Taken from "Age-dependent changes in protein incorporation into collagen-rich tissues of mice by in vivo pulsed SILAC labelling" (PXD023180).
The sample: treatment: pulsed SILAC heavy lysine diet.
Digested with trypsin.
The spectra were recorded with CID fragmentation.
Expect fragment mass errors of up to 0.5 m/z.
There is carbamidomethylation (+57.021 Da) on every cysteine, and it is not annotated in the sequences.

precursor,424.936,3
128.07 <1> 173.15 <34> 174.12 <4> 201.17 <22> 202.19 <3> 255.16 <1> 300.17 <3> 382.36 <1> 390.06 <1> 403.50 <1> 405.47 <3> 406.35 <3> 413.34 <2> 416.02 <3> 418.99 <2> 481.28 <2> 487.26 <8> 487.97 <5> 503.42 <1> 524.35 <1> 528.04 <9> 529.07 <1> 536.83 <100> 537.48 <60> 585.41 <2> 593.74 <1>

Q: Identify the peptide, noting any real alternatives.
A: SLVSK[Label:13C(6)]GTLVQTK[Label:13C(6)]
Conf.: 99%

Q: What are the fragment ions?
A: 173.15: a2, 201.17: b2, 300.17: b3, 481.28: y4, 487.26: y9^2+, 528.04: y10-H2O^2+, 536.83: y10^2+

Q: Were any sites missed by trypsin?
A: No missed cleavages.

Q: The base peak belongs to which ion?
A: m/z 536.83 is identified as y10^2+, representing the last 10 residues (VSKGTLVQTK), charge 2+.